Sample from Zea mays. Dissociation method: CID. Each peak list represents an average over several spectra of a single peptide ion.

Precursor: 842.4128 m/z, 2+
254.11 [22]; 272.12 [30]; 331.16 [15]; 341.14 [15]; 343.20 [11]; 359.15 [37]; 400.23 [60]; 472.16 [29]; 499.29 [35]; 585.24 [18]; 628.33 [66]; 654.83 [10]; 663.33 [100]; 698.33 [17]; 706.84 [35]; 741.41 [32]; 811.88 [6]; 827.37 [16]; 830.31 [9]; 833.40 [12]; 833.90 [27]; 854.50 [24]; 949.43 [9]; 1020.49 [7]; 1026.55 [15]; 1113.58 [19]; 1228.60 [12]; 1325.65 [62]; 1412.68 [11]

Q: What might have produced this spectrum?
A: [+42.0106]-GTASPDSGDLIEVGPAR - confident

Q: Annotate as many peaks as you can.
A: y3 343.20, y4 400.23, y5 499.29, y6 628.33, y7 741.41, y8 854.50, y10 1026.55, y11 1113.58, y12 1228.60, y13 1325.65, y13 2+ 663.33, y14 1412.68, y14 2+ 706.84, b3 272.12, b4 359.15, b9 830.31, y14-NH3 2+ 698.33, b3-H2O 254.11, a4 331.16, p-H2O 2+ 833.40, p-NH3 2+ 833.90, internal PDSGD 472.16, internal PDSGDL 585.24

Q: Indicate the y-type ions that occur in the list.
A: y3, y4, y5, y6, y7, y8, y10, y11, y12, y13 and y14.